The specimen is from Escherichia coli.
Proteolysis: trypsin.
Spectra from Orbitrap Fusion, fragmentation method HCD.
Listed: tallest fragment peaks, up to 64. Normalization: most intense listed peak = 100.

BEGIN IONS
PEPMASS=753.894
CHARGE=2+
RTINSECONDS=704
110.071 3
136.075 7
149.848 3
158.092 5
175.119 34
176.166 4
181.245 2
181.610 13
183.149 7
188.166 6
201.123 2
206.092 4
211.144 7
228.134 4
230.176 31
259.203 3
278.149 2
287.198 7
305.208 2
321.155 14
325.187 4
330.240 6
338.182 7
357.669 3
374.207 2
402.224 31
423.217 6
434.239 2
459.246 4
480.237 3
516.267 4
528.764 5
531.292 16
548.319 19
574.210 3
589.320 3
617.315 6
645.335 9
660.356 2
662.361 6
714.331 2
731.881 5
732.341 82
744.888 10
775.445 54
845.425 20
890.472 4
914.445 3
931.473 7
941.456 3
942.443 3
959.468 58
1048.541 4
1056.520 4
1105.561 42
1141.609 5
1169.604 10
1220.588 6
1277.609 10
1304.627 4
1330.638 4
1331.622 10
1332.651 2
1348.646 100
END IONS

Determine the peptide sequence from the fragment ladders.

The 2+ precursor at m/z 753.894 corresponds to a neutral mass of 1505.773 Da.

In the y series, reading runs from the C-terminus and begins at water plus a proton (19.018):
y1 175.119: +156.101 = R
y2 338.182: +163.063 = Y
y4 548.319: +210.137 = a gap that could be L/I + P
y5 662.361: +114.042 = N
y6 775.445: +113.084 = L/I
y7 890.472: +115.027 = D
y9 1048.541: +158.069 = a gap that could be A + S, or G + T
y10 1105.561: +57.020 = G
y11 1220.588: +115.027 = D
MH+ minus the last y ion: 286.19 = G with the terminal +229.16

With a proton (1.007) as the starting point, the b ladder from the N-terminus reads:
b2 402.224: +401.217 = a gap that could be D + G, after taking off the terminal +229.16
b3 459.246: +57.022 = G
b4 516.267: +57.021 = G
b5 617.315: +101.048 = T
b6 732.341: +115.026 = D
b7 845.425: +113.084 = L/I
b8 959.468: +114.043 = N
b9 1056.520: +97.052 = P
b10 1169.604: +113.084 = L/I
b11 1332.651: +163.047 = Y
From the last b ion up to MH+ less water: 156.12 = R

The matched sequence, (+229.16)-GDGGTDINPLYR, has a theoretical mass of 1505.768 Da. The masses do not tell L from I, so that choice is not read from the ladders.

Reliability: 0.99
Assignments: 136.08 is Y immonium | 158.09 is y1-17 | 175.12 is y1 | 183.15 is int. PL-28 | 211.14 is int. PL | 228.13 is int. IN | 321.16 is y2-17 | 325.19 is int. INP | 338.18 is y2 | 374.21 is int. PLY | 402.22 is b2 | 434.24 is y3-17 | 459.25 is b3 | 516.27 is b4 | 531.29 is y4-17 | 548.32 is y4 | 617.32 is b5 | 645.34 is y5-17 | 662.36 is y5 | 714.33 is b6-18 | 732.34 is b6 | 744.89 is p-18^2 | 775.45 is y6 | 845.43 is b7 | 890.47 is y7 | 931.47 is a8 | 941.46 is b8-18 | 942.44 is b8-17 | 959.47 is b8 | 1048.54 is y9 | 1056.52 is b9 | 1105.56 is y10 | 1141.61 is a10 | 1169.60 is b10 | 1220.59 is y11 | 1332.65 is b11